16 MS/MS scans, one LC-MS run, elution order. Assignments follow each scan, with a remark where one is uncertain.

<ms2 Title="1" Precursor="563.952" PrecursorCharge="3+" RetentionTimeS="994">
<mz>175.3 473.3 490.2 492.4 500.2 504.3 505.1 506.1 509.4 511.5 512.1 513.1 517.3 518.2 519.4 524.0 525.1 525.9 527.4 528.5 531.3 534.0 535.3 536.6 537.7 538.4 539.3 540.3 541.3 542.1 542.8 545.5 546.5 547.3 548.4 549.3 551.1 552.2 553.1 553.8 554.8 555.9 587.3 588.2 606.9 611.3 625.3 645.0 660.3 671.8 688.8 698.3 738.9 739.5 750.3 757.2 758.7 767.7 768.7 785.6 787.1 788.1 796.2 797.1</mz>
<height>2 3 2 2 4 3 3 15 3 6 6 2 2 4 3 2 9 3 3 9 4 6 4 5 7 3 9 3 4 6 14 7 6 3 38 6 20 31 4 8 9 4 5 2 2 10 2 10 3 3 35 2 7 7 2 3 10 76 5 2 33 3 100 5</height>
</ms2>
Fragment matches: 175.3 [y1 +R], 473.3 [y7^2], 587.3 [y9^2 +VE], 645.0 [y10^2 +D], 688.8 [y11^2 +S], 738.9 [y12^2 +T], 767.7 [y13^2 +G], 796.2 [y14^2 +G], 517.3 [b6], 525.1 [y14-18^3], 506.1 [b14^3 or y13-18^3], 758.7 [b14^2 or y13-18^2]
Peptide candidates:
* VGGTSDVEVNE[+57.0215]KKDR | 25%
* VGGTSDVEVNEK[+57.0215]KDR | 20%
* VGGTSDVEVNEKK[+57.0215]DR | 15%
* VGGTSDVE[+57.0215]VNEKKDR | 5%
Precursor neutral mass: 1688.834 Da

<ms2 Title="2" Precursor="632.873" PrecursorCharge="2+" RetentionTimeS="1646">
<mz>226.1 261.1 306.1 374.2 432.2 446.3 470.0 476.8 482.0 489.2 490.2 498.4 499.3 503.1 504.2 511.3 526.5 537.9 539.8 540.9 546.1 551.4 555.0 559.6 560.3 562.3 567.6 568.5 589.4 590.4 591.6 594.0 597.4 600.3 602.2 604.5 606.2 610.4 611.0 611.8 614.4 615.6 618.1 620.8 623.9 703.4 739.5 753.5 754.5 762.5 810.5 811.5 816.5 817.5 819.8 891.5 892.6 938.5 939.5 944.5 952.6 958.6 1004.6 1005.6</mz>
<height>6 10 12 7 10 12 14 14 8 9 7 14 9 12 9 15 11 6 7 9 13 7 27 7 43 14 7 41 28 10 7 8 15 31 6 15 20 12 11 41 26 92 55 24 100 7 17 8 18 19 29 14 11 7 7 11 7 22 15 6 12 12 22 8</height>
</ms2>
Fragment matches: 261.1 [y2 +NK], 374.2 [y3 +I], 511.3 [y4 +H], 739.5 [y6 +VE], 810.5 [y7 +A], 555.0 [y9^2 +LK[+57.0215]], 604.5 [y10^2 +V], 754.5 [b7], 891.5 [b8 +H], 1004.6 [b9 +I], 597.4 [a6], 498.4 [y8^2 or a5], 623.9 [precursor-18^2], 811.5 [y7 iso1], 892.6 [b8 iso1], 1005.6 [b9 iso1]
Peptide candidates:
* GVLK[+57.0215]AVEHINK | 65%
Precursor neutral mass: 1263.731 Da

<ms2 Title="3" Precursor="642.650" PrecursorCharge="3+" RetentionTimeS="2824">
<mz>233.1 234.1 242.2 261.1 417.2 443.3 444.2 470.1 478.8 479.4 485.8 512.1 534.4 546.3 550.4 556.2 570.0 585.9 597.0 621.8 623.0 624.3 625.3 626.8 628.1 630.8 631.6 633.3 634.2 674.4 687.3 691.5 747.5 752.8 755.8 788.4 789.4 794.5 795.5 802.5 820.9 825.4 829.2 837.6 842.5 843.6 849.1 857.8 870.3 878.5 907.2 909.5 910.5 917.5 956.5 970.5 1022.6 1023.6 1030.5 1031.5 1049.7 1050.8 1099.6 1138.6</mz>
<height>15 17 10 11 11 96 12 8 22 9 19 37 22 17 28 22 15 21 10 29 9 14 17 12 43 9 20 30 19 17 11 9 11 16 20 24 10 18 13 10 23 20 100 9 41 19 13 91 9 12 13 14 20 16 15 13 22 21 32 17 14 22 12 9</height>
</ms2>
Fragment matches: 417.2 [y3 +IER], 546.3 [y4 +E], 674.4 [y5 +Q], 788.4 [y6 +N], 956.5 [y8 +PA], 478.8 [y8^2], 747.5 [y13^2], 829.2 [y14^2 +Y], 878.5 [y15^2 +V], 970.5 [b8], 485.8 [b8^2], 534.4 [b9^2 +P], 1138.6 [b10 +A], 570.0 [b10^2], 626.8 [b11^2 +N], 842.5 [y7-17], 242.2 [a2], 789.4 [y6 iso1], 843.6 [y7-17 iso1]
Peptide candidates:
* [+57.0215]-IVYGHLDDPANQEIER | 55%
* IVYGH[+57.0215]LDDPANQEIER | 10%
* IVYGHLD[+57.0215]DPANQEIER | 5%
Precursor neutral mass: 1924.928 Da

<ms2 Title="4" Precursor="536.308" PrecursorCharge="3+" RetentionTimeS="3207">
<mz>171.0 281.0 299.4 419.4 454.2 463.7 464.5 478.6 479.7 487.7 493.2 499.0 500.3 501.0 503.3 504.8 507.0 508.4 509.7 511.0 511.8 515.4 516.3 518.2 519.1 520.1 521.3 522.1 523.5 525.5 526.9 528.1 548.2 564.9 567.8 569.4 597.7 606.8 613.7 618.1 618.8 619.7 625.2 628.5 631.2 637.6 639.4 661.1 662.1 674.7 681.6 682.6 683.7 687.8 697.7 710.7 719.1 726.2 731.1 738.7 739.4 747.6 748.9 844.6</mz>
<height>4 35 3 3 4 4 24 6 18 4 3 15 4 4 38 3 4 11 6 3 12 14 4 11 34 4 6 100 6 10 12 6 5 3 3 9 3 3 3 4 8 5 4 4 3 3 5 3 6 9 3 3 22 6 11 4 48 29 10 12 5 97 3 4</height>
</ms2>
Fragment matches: 419.4 [y7^2], 618.8 [y10^2 +VYH], 683.7 [y11^2 +E], 719.1 [y12^2 +A], 747.6 [y13^2 +G], 499.0 [y13^3], 171.0 [b2 +IG], 454.2 [b8^2], 511.0 [b9^2 +L], 731.1 [b13^2], 569.4 [y9^2 or y5-18], 674.7 [b12^2 or y11-18^2]
Peptide candidates:
* IGAEVYHHLK[+43.0058]GVIK | 75%
Precursor neutral mass: 1605.902 Da

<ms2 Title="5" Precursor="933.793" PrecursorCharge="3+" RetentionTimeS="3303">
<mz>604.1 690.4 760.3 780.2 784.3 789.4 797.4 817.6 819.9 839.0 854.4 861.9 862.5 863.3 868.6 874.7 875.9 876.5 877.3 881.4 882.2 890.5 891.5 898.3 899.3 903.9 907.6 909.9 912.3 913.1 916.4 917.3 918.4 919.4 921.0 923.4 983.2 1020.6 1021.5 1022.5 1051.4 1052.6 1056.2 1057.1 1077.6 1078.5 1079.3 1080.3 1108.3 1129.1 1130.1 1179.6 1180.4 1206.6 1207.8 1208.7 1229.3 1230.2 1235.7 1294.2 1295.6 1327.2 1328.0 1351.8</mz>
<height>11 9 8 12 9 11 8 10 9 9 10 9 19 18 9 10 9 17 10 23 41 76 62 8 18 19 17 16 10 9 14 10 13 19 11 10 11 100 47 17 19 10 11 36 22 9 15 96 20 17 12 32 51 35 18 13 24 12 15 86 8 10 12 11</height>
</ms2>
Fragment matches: 760.3 [y8], 923.4 [y9 +Y], 1020.6 [y10 +P], 1206.6 [y11 +W], 789.4 [y15^2], 1129.1 [y21^2], 1179.6 [y22^2 +T], 1229.3 [y23^2 +V], 797.4 [b15^2], 890.5 [b16^2 +W], 1056.2 [b19^2 +PYA], 1327.2 [b25^2], 1021.5 [y10 iso1], 1207.8 [y11 iso1]
Peptide candidates:
* [+57.0215]-GVEVTVGHEQEEGGKWPYAGTAEAIK | 35%
* GVE[+57.0215]VTVGHEQEEGGKWPYAGTAEAIK | 35%
Precursor neutral mass: 2798.357 Da

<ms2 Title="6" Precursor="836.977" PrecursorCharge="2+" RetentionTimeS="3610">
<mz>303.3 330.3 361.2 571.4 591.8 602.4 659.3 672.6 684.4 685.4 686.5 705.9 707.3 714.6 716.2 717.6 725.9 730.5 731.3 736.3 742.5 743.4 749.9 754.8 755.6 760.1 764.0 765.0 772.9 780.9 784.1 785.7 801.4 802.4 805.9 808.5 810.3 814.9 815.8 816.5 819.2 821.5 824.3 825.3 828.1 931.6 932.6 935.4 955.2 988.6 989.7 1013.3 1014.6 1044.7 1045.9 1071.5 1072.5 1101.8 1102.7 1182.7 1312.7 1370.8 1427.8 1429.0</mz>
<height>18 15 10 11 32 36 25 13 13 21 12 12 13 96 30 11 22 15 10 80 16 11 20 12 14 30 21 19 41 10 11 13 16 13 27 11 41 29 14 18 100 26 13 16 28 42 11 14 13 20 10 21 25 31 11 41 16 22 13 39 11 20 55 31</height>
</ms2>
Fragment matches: 361.2 [y3 +DAR], 1044.7 [y9], 1101.8 [y10 +G], 785.7 [b8], 1312.7 [b12], 1427.8 [b13 +D], 714.6 [b13^2], 742.5 [y6-18], 828.1 [precursor-18^2], 1102.7 [y10 iso1], 1429.0 [b13 iso1]
Peptide candidates:
* LVVLFGVGKQRDDAR | 50%
Precursor neutral mass: 1671.939 Da

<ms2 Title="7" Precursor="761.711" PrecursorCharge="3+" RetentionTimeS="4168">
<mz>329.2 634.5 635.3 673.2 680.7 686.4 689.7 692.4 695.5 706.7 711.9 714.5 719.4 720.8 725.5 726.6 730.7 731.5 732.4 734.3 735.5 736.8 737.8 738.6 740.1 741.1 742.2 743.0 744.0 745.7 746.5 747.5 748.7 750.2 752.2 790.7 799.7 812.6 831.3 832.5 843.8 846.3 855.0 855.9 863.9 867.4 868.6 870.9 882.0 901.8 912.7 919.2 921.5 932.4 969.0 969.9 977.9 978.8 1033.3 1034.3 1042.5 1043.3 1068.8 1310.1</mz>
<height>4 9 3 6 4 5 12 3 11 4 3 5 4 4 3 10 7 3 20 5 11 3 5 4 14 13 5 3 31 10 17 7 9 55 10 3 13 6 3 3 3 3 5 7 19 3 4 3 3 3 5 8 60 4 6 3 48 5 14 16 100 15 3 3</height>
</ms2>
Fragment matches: 634.5 [y9^2], 748.7 [y11^2 +ND], 799.7 [y12^2 +T], 863.9 [y13^2 +Q[+0.9840]], 921.5 [y14^2 +D], 977.9 [y15^2 +I], 1042.5 [y16^2 +E], 695.5 [y16^3], 329.2 [b3 +AQE], 686.4 [b6 +IDQ[+0.9840]], 740.1 [y11-18^2]
Peptide candidates:
* AQEIDQ[+0.9840]TNDFKNLREFWK | 50%
* AQEIDQTNDFKN[+0.9840]LREFWK | 25%
* AQEIDQTN[+0.9840]DFKNLREFWK | 5%
Precursor neutral mass: 2282.111 Da

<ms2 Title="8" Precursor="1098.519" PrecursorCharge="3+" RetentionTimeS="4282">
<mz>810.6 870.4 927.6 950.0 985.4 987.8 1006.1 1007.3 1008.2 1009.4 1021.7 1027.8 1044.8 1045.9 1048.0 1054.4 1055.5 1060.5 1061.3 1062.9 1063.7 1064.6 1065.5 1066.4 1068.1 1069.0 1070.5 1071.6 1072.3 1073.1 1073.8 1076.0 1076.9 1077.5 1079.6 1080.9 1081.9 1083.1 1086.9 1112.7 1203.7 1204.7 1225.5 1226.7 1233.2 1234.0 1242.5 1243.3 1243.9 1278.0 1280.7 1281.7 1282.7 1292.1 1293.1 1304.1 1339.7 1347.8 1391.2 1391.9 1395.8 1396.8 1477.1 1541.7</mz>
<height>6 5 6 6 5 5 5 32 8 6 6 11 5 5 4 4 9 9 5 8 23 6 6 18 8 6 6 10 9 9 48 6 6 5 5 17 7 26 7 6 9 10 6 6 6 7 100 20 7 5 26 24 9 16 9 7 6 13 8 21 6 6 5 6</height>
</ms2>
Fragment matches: 870.4 [y6], 1070.5 [y8 +SI], 1280.7 [y10 +PL], 1395.8 [y11 +D], 1242.5 [y20^2], 1292.1 [y21^2 +V], 1391.9 [y23^2 +AQ], 810.6 [b8], 950.0 [b17^2], 1007.3 [b18^2 +D], 1112.7 [b20^2 +PL], 1203.7 [b22-18^2], 1281.7 [y10 iso1], 1396.8 [y11 iso1]
Peptide candidates:
* LVEGLAQVPQ[+0.9840]GHC[+57.0215]EEHLDPLSIYC[+57.0215]EQDR | 40%
* LVEGLAQVPQGHC[+57.0215]EEHLDPLSIYC[+57.0215]EQDR as its M+1 isotope | 30%
Precursor neutral mass: 3292.535 Da

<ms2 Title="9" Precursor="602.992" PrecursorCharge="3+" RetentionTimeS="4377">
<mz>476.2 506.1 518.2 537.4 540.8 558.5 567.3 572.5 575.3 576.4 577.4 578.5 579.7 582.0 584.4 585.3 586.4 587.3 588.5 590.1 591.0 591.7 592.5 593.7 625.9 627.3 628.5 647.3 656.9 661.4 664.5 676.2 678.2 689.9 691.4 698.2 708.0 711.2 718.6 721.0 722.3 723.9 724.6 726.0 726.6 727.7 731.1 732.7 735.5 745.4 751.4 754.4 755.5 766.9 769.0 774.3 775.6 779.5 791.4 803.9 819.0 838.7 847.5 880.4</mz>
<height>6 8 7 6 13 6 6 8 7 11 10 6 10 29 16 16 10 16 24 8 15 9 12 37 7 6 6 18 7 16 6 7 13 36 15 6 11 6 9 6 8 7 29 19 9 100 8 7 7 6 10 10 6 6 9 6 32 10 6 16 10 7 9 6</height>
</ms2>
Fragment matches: no assignments
Peptide candidates: no confident match
Precursor neutral mass: 1805.954 Da

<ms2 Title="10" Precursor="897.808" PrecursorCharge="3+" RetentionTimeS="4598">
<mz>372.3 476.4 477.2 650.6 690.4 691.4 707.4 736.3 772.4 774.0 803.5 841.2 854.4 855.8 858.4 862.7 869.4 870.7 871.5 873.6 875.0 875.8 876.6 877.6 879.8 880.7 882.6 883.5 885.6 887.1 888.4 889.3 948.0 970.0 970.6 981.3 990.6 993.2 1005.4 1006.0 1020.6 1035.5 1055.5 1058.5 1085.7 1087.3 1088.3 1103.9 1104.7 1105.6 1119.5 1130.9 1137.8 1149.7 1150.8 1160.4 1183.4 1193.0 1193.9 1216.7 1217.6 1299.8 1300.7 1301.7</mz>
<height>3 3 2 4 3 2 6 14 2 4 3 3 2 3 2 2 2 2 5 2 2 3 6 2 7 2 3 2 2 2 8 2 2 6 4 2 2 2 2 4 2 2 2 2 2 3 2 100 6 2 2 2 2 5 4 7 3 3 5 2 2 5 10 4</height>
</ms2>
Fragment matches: 970.0 [y16^2], 1103.9 [y19^2 +PVA], 1216.7 [y21^2 +II], 372.3 [b3 +EEI], 736.3 [b13^2 or y19^3]
Peptide candidates:
* EEIIPVAPEYDKSGEYPFPLIKR as its M+1 isotope | 40%
Precursor neutral mass: 2690.402 Da (M+1 peak)

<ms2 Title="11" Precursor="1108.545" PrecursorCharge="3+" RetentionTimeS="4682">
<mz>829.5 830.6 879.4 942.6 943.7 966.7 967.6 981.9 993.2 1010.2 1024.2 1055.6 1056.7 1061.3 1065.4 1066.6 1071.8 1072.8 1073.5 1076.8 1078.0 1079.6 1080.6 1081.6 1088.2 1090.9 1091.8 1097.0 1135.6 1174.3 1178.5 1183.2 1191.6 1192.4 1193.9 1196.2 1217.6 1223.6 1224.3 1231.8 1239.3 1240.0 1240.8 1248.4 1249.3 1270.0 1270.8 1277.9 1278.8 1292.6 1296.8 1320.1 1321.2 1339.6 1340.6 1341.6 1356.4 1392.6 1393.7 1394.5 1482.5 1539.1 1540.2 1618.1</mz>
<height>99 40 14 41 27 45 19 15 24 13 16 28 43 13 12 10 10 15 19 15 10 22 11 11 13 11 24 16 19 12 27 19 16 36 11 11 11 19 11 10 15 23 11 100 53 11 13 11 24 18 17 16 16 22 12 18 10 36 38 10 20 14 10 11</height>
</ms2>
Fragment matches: 829.5 [y8], 942.6 [y9 +L], 1055.6 [y10 +L], 1192.4 [y11 +H], 1339.6 [y12 +F], 966.7 [y17^2], 1024.2 [y18^2 +D], 1073.5 [y19^2 +V], 1320.1 [y24^2], 879.4 [b9], 1079.6 [b11 +TV], 1178.5 [b12 +V], 1392.6 [b14 +VD], 993.2 [b19^2], 1066.6 [b20^2 +F], 1191.6 [b22^2 +HL], 1248.4 [b23^2 +L], 1296.8 [b24^2 +P], 830.6 [y8 iso1], 943.7 [y9 iso1], 1080.6 [b11 iso1], 1340.6 [y12 iso1], 1393.7 [b14 iso1]
Peptide candidates:
* C[+57.0215]Q[-17.0265]GGNNAGHTVVVDGKEYDFHLLPSGIINTK | 20%
* C[+57.0215]QGGN[-17.0265]NAGHTVVVDGKEYDFHLLPSGIINTK | 10%
* C[+57.0215]QGGNN[-17.0265]AGHTVVVDGKEYDFHLLPSGIINTK | 10%
Precursor neutral mass: 3322.613 Da

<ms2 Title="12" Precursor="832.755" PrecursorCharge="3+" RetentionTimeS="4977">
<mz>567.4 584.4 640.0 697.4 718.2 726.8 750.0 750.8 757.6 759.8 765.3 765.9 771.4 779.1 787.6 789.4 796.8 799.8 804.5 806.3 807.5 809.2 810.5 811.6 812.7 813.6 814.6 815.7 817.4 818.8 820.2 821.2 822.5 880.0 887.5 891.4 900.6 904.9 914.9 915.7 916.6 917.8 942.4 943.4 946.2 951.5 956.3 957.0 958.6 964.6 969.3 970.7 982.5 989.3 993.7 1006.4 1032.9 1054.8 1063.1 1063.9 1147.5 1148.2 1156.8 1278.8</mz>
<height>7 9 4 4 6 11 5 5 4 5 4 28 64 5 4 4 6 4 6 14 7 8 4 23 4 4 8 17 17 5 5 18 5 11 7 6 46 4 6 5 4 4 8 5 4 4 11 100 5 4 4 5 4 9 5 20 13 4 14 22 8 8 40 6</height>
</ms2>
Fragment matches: 1156.8 [y9], 750.0 [y12^2 +ENV], 1006.4 [y16^2], 1063.1 [y17^2 +N], 771.4 [y18^3 +W], 584.4 [b5], 697.4 [b6 +I], 811.6 [b7 +N], 567.4 [b5-17], 812.7 [b7 iso1]
Peptide candidates:
* AIWNVINWENVTERYTAC[+57.0215]KK as its M+1 isotope | 20%
* AIWNVINWEN[+0.9840]VTERYTAC[+57.0215]KK | 15%
* AIWNVIN[+0.9840]WENVTERYTAC[+57.0215]KK | 15%
Precursor neutral mass: 2495.243 Da (M+1 peak)

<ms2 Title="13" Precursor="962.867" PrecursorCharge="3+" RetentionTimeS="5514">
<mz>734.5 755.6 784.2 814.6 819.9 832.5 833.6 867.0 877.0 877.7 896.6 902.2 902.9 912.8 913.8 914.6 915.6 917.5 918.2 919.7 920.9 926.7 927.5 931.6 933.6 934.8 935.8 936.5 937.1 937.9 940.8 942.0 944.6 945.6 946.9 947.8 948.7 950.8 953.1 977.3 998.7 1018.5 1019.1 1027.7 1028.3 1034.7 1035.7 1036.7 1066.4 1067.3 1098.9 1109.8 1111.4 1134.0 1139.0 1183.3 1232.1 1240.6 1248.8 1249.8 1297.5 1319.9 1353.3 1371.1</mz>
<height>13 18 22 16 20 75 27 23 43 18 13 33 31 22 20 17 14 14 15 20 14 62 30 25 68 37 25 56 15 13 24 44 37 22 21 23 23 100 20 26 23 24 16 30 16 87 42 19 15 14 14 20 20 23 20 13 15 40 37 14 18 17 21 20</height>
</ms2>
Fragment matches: 832.5 [y7], 933.6 [y8 +T], 1034.7 [y9 +T], 1248.8 [y11 +DV], 1319.9 [y12 +A], 1066.4 [y20^2], 755.6 [b7], 734.5 [b14^2], 784.2 [b15^2 +V], 877.0 [b17^2 +AD], 926.7 [b18^2 +V], 977.3 [b19^2 +T], 1027.7 [b20^2 +T], 1240.6 [b24^2], 833.6 [y7 iso1], 934.8 [y8 iso1], 1035.7 [y9 iso1], 1249.8 [y11 iso1]
Peptide candidates:
* TLKELGLVDGQELAVADVTTPQTVLFK as its M+1 isotope | 85%
Modified residues: none
Chemical formula: C130H217N31O42
Precursor neutral mass: 2885.579 Da (M+1 peak)
Order not shown by the fragments: T1-L7, V8-A14, P21-V24, L25-K27

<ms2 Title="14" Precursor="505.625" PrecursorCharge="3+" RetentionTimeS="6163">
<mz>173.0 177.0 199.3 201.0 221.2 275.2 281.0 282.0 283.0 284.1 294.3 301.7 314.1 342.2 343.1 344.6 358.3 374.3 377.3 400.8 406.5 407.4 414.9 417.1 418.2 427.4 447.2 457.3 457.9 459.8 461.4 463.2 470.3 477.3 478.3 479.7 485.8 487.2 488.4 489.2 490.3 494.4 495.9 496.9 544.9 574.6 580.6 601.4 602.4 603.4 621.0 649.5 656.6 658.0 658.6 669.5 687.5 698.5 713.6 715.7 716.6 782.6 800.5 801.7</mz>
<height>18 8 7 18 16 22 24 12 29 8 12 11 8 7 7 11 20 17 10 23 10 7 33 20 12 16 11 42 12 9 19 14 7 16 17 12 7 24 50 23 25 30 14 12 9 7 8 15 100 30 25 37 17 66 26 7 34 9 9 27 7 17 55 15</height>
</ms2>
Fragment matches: 715.7 [y6], 358.3 [y6^2], 414.9 [y7^2 +L], 488.4 [y8^2 +F], 601.4 [y10^2 +PE], 314.1 [b2 +[+57.0215]-QK], 687.5 [b5 +PEF], 800.5 [b6 +L], 400.8 [b6^2], 457.3 [b11^3], 669.5 [b5-18], 716.6 [y6 iso1], 801.7 [b6 iso1]
Peptide candidates:
* [+57.0215]-QKPEFLKTIPEK | 25%
* QK[+57.0215]PEFLKTIPEK | 15%
Precursor neutral mass: 1513.853 Da

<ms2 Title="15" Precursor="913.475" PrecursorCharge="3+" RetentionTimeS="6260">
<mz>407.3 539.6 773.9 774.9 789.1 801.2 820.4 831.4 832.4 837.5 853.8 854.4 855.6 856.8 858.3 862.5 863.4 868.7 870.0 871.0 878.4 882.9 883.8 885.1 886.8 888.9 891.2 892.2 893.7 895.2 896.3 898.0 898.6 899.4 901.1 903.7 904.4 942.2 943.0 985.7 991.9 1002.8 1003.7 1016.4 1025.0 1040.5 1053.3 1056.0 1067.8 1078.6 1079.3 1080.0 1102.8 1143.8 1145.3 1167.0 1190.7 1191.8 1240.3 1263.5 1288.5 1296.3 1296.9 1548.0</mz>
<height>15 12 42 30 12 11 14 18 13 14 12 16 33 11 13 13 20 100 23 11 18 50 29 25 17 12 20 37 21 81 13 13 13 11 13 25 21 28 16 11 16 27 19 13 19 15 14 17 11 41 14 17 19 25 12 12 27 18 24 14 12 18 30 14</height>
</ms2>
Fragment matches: 407.3 [y3 +FLK], 863.4 [y7], 820.4 [y14^2], 868.7 [y15^2 +P], 942.2 [y16^2 +F], 991.9 [y17^2 +V], 1056.0 [y18^2 +Q[+0.9840]], 1263.5 [b11], 773.9 [b14^2 +PSV], 1102.8 [b20^2], 1167.0 [b21^2 +Q], 1240.3 [b22^2 +F], 1296.9 [b23^2 +L]
Peptide candidates:
* GQLTIDQ[+0.9840]VFPYPSVLSEEQAQFLK | 30%
* GQ[+0.9840]LTIDQVFPYPSVLSEEQAQFLK | 15%
* GQLTIDQVFPYPSVLSEEQAQFLK as its M+1 isotope | 10%
Precursor neutral mass: 2737.403 Da

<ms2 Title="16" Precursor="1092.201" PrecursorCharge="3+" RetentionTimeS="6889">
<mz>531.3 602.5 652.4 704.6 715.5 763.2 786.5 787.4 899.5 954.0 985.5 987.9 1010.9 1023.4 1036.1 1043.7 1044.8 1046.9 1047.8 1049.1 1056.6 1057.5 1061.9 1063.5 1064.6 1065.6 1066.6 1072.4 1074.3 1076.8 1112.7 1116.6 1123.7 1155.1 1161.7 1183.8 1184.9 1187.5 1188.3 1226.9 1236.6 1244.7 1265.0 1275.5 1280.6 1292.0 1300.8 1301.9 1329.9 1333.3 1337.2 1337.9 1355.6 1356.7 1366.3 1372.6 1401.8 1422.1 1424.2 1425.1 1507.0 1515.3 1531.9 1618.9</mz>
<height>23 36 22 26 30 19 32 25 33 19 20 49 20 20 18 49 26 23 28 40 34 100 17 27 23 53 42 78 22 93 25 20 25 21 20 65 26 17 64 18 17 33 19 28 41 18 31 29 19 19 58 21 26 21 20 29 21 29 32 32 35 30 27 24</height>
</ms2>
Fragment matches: 531.3 [y5], 602.5 [y6 +A], 715.5 [y7 +L], 786.5 [y8 +A], 899.5 [y9 +L], 1183.8 [y12 +GNI], 1355.6 [y14 +GD], 987.9 [y20^2], 1123.7 [y23^2 +SAL], 1424.2 [y28^2], 1116.6 [b10], 1187.5 [b11 +A], 1300.8 [b12 +L], 1401.8 [b13 +T], 1046.9 [b20^2], 1280.6 [b25^2], 1337.2 [b26^2 +L], 1372.6 [b27^2 +A], 1515.3 [b30^2 +VDA], 1184.9 [y12 iso1], 1301.9 [b12 iso1], 1356.7 [y14 iso1]
Peptide candidates:
* DQALAEQC[+57.0215]LSALTQ[+0.9840]C[+57.0215]AASGDGNILALAVDAAR | 40%
* DQALAEQC[+57.0215]LSALTQC[+57.0215]AASGDGN[+0.9840]ILALAVDAAR | 40%
Precursor neutral mass: 3273.581 Da

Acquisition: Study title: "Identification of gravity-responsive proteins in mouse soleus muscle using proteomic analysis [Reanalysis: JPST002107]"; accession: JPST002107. The sample is from Mus musculus. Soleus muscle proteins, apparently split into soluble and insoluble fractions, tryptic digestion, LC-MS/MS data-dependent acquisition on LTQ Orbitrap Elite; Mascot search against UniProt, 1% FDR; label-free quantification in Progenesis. Digestion protease: trypsin. Instrument = LTQ Orbitrap Elite; fragmentation = CID. Fragment m/z values are accurate only to about 0.5.